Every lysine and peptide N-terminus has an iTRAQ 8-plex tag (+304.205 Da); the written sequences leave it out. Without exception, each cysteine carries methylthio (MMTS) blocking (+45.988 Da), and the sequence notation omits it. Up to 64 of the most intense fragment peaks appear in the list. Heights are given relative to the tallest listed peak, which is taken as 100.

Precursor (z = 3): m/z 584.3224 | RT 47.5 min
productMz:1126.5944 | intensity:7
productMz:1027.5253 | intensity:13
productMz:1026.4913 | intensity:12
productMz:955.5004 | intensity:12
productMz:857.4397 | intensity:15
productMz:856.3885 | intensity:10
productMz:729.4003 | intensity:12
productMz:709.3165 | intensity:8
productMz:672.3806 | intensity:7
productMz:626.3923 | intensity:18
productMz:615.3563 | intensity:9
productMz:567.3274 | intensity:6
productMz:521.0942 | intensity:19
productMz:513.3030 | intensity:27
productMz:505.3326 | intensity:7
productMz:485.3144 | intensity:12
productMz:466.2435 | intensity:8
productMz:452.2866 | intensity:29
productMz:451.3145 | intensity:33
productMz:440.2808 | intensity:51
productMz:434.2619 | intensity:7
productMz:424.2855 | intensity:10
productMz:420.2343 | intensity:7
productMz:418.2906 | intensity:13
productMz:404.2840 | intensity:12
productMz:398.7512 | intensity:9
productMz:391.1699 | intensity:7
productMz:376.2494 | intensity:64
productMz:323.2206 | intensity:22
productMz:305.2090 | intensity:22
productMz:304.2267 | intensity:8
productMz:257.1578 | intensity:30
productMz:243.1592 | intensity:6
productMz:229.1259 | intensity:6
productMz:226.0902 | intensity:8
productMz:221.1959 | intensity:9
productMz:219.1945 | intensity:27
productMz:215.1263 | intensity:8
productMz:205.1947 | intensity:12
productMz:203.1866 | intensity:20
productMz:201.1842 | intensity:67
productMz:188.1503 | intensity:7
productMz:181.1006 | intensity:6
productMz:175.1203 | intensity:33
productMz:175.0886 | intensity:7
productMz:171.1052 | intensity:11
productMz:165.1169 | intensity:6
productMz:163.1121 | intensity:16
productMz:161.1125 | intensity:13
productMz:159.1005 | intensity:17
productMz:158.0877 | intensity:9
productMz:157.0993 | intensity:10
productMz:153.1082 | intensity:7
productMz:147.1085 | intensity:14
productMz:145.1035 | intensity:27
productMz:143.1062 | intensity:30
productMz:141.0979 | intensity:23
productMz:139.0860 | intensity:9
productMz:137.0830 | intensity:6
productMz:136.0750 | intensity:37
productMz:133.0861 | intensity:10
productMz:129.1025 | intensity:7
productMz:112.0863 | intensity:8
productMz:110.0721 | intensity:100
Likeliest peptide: AHLVAVFNEYQR
P(correct): 0.99
Alternative assignments: n/a
Modifications: only the fixed ones
Molecular formula: C73[13C]7H123N22[15N]O21
Calculated monoisotopic mass: 1749.9469 Da
From protein: Annexin A11 (ANXA11, P50995)
Location: 389-400
Species: Homo sapiens
Neutral mass: 1749.945 Da
Order taken from the database: N8-E9, Y10-Q11
Fragment assignments: [(110.0721, "H immonium"), (112.0863, "R-NH3 immonium"), (136.0750, "Y immonium"), (175.1203, "y1"), (257.1578, "b2++"), (376.2494, "b1"), (398.7512, "b5++"), (466.2435, "y3"), (485.3144, "a2"), (513.3030, "b2"), (626.3923, "b3"), (709.3165, "y5"), (856.3885, "y6"), (1026.4913, "y8")]

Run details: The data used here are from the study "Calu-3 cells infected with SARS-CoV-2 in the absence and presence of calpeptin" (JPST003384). The material is from Homo sapiens. The sample: strain: Calu-3; material: cells. Digestion enzyme: trypsin. Acquired on TripleTOF 5600.